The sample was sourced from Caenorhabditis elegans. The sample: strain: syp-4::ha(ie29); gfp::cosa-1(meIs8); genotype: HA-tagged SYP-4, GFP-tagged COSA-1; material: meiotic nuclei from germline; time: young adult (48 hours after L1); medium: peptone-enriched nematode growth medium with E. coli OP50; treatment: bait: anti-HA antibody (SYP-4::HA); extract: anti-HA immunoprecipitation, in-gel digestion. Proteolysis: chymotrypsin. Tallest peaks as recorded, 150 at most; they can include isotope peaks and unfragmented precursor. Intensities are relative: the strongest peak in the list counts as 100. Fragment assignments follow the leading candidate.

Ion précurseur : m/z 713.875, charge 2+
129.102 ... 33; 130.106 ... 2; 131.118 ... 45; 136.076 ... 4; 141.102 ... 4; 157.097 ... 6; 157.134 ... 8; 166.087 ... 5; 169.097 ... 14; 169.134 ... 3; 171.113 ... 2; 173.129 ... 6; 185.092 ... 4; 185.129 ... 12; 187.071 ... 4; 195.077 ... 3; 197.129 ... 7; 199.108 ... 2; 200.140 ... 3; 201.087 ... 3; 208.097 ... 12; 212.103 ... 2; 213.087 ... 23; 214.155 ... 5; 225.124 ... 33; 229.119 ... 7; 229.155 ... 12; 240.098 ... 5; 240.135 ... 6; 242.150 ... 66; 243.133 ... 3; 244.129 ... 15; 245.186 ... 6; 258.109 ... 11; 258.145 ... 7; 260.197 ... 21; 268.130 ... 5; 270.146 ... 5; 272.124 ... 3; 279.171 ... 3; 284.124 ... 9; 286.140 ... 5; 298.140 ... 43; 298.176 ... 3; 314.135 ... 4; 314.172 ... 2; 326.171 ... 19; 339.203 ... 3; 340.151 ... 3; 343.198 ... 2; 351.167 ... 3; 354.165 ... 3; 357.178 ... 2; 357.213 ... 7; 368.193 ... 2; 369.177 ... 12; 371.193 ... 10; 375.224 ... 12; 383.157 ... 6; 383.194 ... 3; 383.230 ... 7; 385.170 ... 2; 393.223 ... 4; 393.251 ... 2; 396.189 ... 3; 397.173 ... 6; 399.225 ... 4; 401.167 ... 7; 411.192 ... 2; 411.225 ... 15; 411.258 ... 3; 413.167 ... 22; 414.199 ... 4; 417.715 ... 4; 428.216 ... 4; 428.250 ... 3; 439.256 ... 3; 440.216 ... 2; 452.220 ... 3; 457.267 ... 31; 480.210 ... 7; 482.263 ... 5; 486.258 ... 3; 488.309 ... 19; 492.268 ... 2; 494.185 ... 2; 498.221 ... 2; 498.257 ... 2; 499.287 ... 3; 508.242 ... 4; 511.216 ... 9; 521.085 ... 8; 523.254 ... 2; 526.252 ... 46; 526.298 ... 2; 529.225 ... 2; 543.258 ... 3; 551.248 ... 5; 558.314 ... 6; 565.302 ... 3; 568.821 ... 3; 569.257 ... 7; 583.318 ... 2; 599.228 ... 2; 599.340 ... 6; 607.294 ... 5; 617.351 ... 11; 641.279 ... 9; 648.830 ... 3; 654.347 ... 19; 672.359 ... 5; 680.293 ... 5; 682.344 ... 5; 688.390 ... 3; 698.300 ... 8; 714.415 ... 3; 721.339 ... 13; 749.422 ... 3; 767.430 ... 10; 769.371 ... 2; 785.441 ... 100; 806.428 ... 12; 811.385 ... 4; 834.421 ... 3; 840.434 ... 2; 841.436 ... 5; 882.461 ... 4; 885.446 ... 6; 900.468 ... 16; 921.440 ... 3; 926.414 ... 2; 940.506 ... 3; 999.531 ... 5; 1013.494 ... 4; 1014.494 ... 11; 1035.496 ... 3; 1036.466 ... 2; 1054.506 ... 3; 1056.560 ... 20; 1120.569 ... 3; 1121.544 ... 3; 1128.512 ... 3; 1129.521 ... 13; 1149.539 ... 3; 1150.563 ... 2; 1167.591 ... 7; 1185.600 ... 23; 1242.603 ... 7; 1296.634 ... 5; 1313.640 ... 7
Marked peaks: 260.197 = y2 +KL, 375.224 = y3 +D, 488.309 = y4 +L, 617.351 = y5 +E, 688.390 = y6 +A, 785.441 = y7 +P, 393.223 = y7^2, 900.468 = y8 +D, 999.531 = y9 +V, 1056.560 = y10 +G, 1185.600 = y11 +E, 242.150 = b2 +LQ, 371.193 = b3 +E, 428.216 = b4 +G, 357.213 = y3-H2O, 599.340 = y5-H2O, 767.430 = y7-H2O, 882.461 = y8-H2O, 1167.591 = y11-H2O, 1296.634 = y12-NH3, 225.124 = b2-NH3, 354.165 = b3-NH3, 411.192 = b4-NH3, 921.440 = b9-H2O, 1035.496 = b10-NH3, 1149.539 = b11-H2O, 214.155 = a2, 343.198 = a3, 268.130 = internal EGV-H2O, 272.124 = internal GVD, 284.124 = internal DPA, 286.140 = internal EGV, 298.140 = internal PAE, 314.172 = internal AEL, 369.177 = internal GVDP, 383.194 = internal VDPA, 401.167 = internal EGVD, 411.225 = internal PAEL, 413.167 = internal DPAE, 414.199 = internal QEGV, 486.258 = internal ELDK, 526.252 = internal PAELD, 654.347 = internal PAELDK
Peptide call: LQEGVDPAELDKL, 99%
Mods: none
Precursor neutral mass: 1425.735 Da